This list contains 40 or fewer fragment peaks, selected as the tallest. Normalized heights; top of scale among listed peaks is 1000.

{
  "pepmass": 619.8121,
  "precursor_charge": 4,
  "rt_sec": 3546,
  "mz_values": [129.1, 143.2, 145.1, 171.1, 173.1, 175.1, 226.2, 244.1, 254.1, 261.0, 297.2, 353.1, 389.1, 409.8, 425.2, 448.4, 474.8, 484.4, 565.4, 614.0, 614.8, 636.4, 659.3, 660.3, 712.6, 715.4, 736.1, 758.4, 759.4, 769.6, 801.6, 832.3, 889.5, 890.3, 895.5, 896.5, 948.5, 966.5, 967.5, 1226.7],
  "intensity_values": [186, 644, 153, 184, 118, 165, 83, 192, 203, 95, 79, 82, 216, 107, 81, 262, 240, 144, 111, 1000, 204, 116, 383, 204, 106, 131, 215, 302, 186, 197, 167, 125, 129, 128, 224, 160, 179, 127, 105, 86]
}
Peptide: GLTALDKDSFSDPYAHVSFLHR (99%)
Modified residues: none; Share of listed intensity explained: 69%; Cleavages seen: 12 of 21
Matched peaks: 175.1 y1 | 425.2 y3 | 659.3 y5 | 758.4 y6 | 895.5 y7 | 448.4 y7²⁺ | 966.5 y8 | 565.4 y9²⁺ | 1226.7 y10 | 614.0 y10²⁺ | 832.3 y14²⁺ | 889.5 y15²⁺ | 736.1 y19³⁺ | 769.6 y20³⁺ | 171.1 b2 | 948.5 y8-H2O | 254.1 b3-H2O | 143.2 a2 | 244.1 a3 | 660.3 y5 M+1 | 759.4 y6 M+1 | 896.5 y7 M+1

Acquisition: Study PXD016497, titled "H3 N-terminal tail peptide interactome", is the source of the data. Sample source (organism): Xenopus laevis. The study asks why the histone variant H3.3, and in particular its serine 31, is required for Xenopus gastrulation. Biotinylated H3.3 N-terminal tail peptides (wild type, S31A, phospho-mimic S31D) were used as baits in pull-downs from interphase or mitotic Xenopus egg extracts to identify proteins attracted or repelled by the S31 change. The proteins underwent trypsin digestion. Precursors were fragmented using HCD; instrument: Orbitrap Fusion. Fragment tolerance: 0.5 m/z.